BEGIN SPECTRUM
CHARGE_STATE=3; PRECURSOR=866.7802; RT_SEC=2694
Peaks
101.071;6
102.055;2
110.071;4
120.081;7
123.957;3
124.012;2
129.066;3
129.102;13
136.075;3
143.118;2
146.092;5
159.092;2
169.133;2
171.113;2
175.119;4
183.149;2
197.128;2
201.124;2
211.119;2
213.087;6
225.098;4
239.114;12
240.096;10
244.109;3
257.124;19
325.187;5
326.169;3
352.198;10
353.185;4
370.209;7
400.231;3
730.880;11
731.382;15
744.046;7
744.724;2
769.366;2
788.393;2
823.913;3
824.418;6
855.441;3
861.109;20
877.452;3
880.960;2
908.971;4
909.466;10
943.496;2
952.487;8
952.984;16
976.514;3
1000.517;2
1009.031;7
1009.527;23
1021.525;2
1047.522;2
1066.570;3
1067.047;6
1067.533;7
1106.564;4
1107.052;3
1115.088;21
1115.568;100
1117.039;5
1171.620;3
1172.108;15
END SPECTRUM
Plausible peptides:
1. QQIPDLSGLADFQFGPAWARPGAR 90%
Formula: C118H176N34O33
Mass error: +1.9 ppm
Share of listed intensity explained: 37%
Bonds covered: 10 of 23
Protein match: Uncharacterized protein (Amuc_1704, B2UMG6)
Protein positions: 13-36
Order not shown by the fragments: P4-D5, G8-L9, F12-R20, P21-A23
Marked peaks:
- 861.109: prec-NH3 3+
- 257.124: b2
- 952.984: y18 2+ isotope
- 731.382: y13 2+ isotope
- 239.114: b2-H2O
- 730.880: y13 2+
- 240.096: b2-NH3
- 352.198: b3-H2O
- 952.487: y18 2+
- 120.081: imm F
- 370.209: b3
- 1009.031: y19 2+
- 101.071: a1
- 353.185: b3-NH3
- 908.971: y17 2+
- 175.119: y1
- 400.231: y4
- 823.913: y15 2+
- 326.169: internal IPD
- 788.393: y14 2+
- 1000.517: y19-NH3 2+
- 159.092: imm W
- 1021.525: y10-NH3

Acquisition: The biological material was derived from Akkermansia muciniphila ATCC BAA-835. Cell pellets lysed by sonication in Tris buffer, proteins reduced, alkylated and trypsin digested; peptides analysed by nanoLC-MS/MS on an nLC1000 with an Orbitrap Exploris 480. Sample conditions: strain: MucT (ATCC BAA-835); material: cells; medium: basal medium; treatment: vehicle control; time: 21 h. Digestion was done with trypsin. MS2 spectra: HCD, acquired on Orbitrap Exploris 480.